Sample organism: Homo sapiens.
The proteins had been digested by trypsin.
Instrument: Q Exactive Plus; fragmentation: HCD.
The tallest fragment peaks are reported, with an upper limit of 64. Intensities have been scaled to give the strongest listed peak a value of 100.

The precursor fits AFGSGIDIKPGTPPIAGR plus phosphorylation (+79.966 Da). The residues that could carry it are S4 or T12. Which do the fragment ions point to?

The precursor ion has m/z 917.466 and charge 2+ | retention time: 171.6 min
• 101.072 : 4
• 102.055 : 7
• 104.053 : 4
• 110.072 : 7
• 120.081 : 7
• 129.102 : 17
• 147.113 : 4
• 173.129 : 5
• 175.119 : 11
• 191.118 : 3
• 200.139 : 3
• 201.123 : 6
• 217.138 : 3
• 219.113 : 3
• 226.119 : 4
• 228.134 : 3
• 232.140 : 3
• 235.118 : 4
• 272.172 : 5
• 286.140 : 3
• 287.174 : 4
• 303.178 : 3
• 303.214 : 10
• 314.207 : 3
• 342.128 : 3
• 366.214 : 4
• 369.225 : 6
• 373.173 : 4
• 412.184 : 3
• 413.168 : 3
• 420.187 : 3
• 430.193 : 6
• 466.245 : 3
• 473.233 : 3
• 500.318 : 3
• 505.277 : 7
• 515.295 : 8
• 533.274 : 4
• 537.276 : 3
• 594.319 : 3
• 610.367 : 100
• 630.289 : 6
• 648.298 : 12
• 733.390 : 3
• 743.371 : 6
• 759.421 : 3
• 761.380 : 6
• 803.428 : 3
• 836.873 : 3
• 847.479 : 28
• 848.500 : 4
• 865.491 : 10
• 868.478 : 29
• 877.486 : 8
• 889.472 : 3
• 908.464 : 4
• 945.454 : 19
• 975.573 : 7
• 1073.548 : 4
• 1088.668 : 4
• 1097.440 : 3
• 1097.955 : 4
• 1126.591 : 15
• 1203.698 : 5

AFGSGIDIKPGT[Phospho]PPIAGR, with T12 as the site. Looking at b7 at 648.298, b8 at 761.380 and y9 at 945.454, the match is with T12, not with S4.

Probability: 99%
Peak annotations:
y1 175.119
y2 232.140
y3 303.178
y6 610.367
y9 945.454
y9++ 473.233
y10 1073.548
y10++ 537.276
b2 219.113
b5 420.187
b6 533.274
b7 648.298
b8 761.380
b9 889.472
y9-H3PO4 847.479
y10-H3PO4 975.573
y11-H3PO4 1088.668
y16-H3PO4++ 759.421
b7-H2O 630.289
b8-H2O 743.371
b12-H3PO4 1126.591
a2 191.118
a6 505.277
a8 733.390
parent-H3PO4++ 868.478
parent-H2O++ 908.464
internal GID 286.140
internal SGID 373.173
imm. F 120.081